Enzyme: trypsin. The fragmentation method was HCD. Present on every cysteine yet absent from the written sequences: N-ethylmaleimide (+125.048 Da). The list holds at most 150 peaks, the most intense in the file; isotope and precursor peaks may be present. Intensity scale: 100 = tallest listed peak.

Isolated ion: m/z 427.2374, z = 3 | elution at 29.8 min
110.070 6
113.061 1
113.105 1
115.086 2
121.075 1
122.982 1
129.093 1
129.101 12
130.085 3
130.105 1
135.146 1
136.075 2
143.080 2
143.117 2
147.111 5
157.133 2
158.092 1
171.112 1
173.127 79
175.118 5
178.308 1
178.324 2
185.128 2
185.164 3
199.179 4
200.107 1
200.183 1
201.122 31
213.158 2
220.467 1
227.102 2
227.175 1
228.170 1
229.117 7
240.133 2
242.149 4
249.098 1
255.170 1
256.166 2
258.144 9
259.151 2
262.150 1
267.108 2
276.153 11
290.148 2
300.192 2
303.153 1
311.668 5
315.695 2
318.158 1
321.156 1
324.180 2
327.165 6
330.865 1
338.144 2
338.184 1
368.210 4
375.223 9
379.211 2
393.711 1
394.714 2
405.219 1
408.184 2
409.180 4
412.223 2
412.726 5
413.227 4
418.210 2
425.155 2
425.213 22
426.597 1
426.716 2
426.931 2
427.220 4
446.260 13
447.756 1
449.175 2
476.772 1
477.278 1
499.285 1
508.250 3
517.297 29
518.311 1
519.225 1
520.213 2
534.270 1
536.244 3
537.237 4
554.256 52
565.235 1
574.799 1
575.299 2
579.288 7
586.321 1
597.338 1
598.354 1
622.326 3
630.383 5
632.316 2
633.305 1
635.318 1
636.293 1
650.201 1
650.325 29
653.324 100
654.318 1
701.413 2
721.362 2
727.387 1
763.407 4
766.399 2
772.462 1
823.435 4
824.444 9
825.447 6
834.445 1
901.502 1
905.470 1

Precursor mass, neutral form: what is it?
A neutral mass of 1278.690 Da follows from (m/z − 1.00728) × 3.

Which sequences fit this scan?
LQHEAAIAAVEK (prob. 99%)

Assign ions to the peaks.
imm(H) at 110.070, y1-18 at 129.101, y1-17 at 130.085, y1-18 isotope at 130.105, y1 at 147.111, b2 at 242.149, internal AAI at 256.166, y2-18 at 258.144, y5(2+) at 259.151, y2 at 276.153, b5(2+) at 290.148, y6(2+) at 315.695, internal HEA at 338.144, y3 at 375.223, b3 at 379.211, internal HEAA at 409.180, y4 at 446.260, y5-18 at 499.285, b4 at 508.250, y5 at 517.297, y11-18(2+) at 574.799, y11-17(2+) at 575.299, b5 at 579.288, a6 at 622.326, y6 at 630.383, b6-18 at 632.316, b6-17 at 633.305, b6 at 650.325, y7 at 701.413, b7 at 763.407, y8 at 772.462, b8 at 834.445, y9 at 901.502, b9 at 905.470

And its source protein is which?
PAN2-PAN3 deadenylation complex subunit PAN3 (PAN3, A0A061BGX9, Rhodotorula toruloides), residues 363 to 374; the same sequence is also encoded elsewhere (other genes: 1).

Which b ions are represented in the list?
b2, b3, b4, b5, b6, b7, b8 and b9.

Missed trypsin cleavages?
There are none.